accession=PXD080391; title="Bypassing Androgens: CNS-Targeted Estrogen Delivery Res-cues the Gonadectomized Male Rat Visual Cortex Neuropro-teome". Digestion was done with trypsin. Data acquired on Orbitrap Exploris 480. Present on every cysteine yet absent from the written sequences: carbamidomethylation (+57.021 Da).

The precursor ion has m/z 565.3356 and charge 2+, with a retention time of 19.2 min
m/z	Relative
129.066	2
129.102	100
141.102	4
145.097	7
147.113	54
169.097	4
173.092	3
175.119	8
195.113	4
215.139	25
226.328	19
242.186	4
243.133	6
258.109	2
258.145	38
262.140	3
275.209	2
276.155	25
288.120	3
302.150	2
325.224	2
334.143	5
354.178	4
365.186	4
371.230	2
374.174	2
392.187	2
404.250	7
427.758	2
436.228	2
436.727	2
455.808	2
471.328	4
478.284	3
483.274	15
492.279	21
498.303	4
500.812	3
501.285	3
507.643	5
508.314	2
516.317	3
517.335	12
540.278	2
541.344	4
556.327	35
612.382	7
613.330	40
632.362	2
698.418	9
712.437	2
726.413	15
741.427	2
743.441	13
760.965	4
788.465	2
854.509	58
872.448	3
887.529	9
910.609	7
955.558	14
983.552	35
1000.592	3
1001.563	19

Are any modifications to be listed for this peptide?
No.

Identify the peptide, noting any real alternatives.
EIVRDIKEK, probability 90%

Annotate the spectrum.
y1 +K 147.113 | y2 +E 276.155 | y3 +K 404.250 | y4 +I 517.335 | y5 +D 632.362 | y6 +R 788.465 | y7 +V 887.529 | y8^2 +I 500.812 | b2 +EI 243.133 | b4 +VR 498.303 | b5 +D 613.330 | b6 +I 726.413 | b7 +K 854.509 | b7^2 427.758 | b8 +E 983.552 | b8^2 492.279 | y1-18 129.102 | y2-18 258.145 | b8-18^2 483.274 | a2 215.139 | a6 698.418 | a8 955.558 | precursor-18^2 556.327 | int. IK 242.186 | int. IKE 371.230

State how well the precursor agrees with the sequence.
Compared with the calculated m/z (565.3324), the error amounts to +5.6 ppm.